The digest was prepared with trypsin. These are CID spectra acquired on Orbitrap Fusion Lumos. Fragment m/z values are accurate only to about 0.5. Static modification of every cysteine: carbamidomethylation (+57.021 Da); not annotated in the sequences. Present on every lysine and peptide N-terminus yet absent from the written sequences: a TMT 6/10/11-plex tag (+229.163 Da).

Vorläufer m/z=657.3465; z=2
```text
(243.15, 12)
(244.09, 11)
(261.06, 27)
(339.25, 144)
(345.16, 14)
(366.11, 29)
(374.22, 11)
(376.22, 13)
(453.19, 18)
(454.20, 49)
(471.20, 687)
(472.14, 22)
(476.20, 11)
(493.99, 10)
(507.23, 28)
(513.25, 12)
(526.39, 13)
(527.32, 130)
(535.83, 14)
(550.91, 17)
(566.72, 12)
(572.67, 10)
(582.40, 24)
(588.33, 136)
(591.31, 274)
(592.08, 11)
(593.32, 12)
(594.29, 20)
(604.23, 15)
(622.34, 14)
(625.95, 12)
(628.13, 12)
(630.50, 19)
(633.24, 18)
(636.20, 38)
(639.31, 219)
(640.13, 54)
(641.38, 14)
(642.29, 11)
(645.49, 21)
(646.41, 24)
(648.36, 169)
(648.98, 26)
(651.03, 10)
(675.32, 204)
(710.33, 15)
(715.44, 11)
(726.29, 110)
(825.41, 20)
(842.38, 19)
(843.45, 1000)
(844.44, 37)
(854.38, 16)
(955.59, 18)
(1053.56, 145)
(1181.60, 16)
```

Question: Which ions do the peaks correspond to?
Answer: 261.06 -> y(2) +QN, 471.20 -> y(4) +PL, 639.31 -> y(6) +PA, 726.29 -> y(7) +S, 588.33 -> b(3) +ETQ, 675.32 -> b(4) +S, 843.45 -> b(6) +PA, 1053.56 -> b(8) +PL, 454.20 -> y(4)-NH3, 648.36 -> parent-H2O²⁺, 472.14 -> y(4) 13C, 640.13 -> y(6) 13C, 844.44 -> b(6) 13C

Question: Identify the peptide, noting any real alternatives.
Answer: ETQSPAPLQN
How sure: confident